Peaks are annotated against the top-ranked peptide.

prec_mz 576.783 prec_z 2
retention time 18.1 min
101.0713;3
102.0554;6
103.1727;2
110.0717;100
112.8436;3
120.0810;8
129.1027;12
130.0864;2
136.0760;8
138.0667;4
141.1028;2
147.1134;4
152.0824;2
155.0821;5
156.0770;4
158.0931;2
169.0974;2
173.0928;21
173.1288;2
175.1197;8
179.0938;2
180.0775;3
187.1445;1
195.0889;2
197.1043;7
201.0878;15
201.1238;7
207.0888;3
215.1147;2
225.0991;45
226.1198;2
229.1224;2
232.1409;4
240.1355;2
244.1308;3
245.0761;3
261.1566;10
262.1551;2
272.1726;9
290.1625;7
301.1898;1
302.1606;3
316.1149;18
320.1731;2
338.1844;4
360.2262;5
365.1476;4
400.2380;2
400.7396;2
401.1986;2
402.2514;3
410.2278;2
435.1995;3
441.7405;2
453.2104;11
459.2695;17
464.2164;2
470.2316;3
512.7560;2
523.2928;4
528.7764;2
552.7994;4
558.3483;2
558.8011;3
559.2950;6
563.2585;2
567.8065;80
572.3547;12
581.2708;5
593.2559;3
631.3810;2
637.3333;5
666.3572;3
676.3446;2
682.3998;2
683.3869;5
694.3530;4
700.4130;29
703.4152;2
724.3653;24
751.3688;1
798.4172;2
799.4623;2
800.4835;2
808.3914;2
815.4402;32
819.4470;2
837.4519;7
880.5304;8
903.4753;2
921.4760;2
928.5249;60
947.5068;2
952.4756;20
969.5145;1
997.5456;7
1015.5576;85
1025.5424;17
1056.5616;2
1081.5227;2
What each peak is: y1 +K (147.1134), y2 +N (261.1566), y3 +V (360.2262), y4 +Y (523.2928), y5 +N (637.3333), y6 +S (724.3653), y7 +I (837.4519), y8 +D (952.4756), y9 +E (1081.5227), b2 +AE (201.0878), b3 +D (316.1149), y1-H2O (129.1027), y1-NH3 (130.0864), y2-NH3 (244.1308), y7-H2O (819.4470), y7-H2O++ (410.2278), a2 (173.0928), Imm-E (102.0554), Imm-Y (136.0760)
Candidates: {"AEDISNYVNK": 0.99}
Modifications: none | Elemental formula: C49H77N13O19 | Calculated mass: 1151.5459 Da | Explained intensity: 19% | Protein: Formylmethanofuran dehydrogenase, subunit A (fmdA, Q6LZW4) | Organism: Methanococcus maripaludis | Order not fixed by the main ion series: none
Probably mixed in: HSLDQLGGIGR, charge 2, m/z 576.81; its peaks: y1 (175.1197), b2 (225.0991), y2 (232.1409), b3 (338.1844), b4 (453.2104), y5 (459.2695), y6 (572.3547), b5 (581.2708), b6 (694.3530), y7 (700.4130), y8 (815.4402), y9 (928.5249), y10 (1015.5576)

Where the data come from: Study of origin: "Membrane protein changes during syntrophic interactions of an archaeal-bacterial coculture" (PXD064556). Organisms in this study: Nitratidesulfovibrio vulgaris str. Hildenborough and Methanococcus maripaludis S2. Sample details: material: whole cells; medium: CCMA medium, anaerobic, 37 °C; time: stationary phase. Digestion protease: trypsin. Acquired on Orbitrap Exploris 480 with HCD.